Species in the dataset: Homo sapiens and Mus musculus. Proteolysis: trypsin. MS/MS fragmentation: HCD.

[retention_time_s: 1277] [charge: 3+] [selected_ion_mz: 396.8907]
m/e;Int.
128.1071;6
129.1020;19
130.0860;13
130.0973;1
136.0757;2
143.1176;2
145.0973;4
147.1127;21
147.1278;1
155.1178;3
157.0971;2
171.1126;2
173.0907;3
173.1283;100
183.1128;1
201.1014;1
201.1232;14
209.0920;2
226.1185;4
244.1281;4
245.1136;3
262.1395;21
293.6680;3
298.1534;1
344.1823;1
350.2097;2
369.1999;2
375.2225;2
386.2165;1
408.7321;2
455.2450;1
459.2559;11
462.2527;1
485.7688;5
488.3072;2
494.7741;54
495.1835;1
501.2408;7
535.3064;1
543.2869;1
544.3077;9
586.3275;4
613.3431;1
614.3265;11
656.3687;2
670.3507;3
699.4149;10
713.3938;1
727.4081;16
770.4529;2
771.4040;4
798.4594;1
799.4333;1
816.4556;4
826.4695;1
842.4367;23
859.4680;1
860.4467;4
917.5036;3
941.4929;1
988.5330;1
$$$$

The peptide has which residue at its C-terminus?
K = lysine.

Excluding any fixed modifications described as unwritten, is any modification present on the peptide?
Nope.

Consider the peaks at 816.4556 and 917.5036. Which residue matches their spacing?
It works out to 101.0480, which fits threonine (T) (residue mass 101.0477).

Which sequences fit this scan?
TVATGRDIIDK [secure]

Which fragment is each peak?
y1-H2O 129.1020; y1-NH3 130.0860; VA-CO internal 143.1176; AT-CO internal 145.0973; y1 147.1127; VA internal 171.1126; AT internal 173.0907; a2 173.1283; b2-H2O 183.1128; b2 201.1232; y2-H2O 244.1281; y2-NH3 245.1136; y2 262.1395; b6 2+ 293.6680; y3 375.2225; ATGR internal 386.2165; y7 2+ 408.7321; y8 2+ 459.2559; y9-H2O 2+ 485.7688; y4 488.3072; y9 2+ 494.7741; y10-H2O 2+ 535.3064; y10 2+ 544.3077; b6 586.3275; y7-NH3 799.4333; y7 816.4556; y8 917.5036; y9 988.5330

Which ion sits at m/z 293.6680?
Assignment for m/z 293.6680: b6 2+, i.e. the first 6 residues (TVATGR), charge 2+.

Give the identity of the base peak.
The peak at m/z 173.1283 is assigned to a2, which represents the first 2 residues (TV), charge 1+, minus CO.